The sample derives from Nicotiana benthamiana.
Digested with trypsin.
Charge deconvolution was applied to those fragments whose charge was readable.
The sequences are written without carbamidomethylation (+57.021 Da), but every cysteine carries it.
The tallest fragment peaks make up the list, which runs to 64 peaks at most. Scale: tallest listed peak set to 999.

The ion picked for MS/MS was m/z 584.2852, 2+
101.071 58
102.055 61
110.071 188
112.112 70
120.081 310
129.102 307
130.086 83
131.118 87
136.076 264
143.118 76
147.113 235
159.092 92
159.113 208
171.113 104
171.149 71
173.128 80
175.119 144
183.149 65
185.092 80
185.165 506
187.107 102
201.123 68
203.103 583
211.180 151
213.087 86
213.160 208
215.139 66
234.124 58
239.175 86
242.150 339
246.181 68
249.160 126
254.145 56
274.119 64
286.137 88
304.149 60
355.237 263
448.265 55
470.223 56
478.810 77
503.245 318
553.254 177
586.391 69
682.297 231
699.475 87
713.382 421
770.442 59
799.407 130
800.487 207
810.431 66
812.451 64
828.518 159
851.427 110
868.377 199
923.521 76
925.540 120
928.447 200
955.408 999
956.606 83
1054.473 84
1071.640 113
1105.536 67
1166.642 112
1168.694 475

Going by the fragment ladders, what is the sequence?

Neutral precursor mass: 1166.556 Da, from m/z 584.2852 at charge 2+.

The y ladder begins at 19.018 (water plus a proton) and is read from the C-terminus:
y1 175.119: +156.101 = R
y ion 553.254: +378.135 = residues left unassigned
y ion 682.297: +129.043 = E
y ion 868.377: +186.080 = W
y ion 955.408: +87.031 = S
y ion 1054.473: +99.065 = V
Remainder from the last y ion to MH+: 113.09 = L/I

These steps get as far as LVSWE[378.135]R, leaving the gaps open. Read L as L or I.

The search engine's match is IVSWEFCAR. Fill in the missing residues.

The gap of 378.135 is FC(cam)A, calculated 378.136.
Whole peptide: calculated 1166.554 Da, measured 1166.556.

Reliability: 0.99
Explained peaks:
  955.408 y7
  185.165 a2
  120.081 immonium F
  682.297 y5
  213.160 b2
  868.377 y6
  553.254 y4
  175.119 y1
  159.092 immonium W
  1054.473 y8
  102.055 immonium E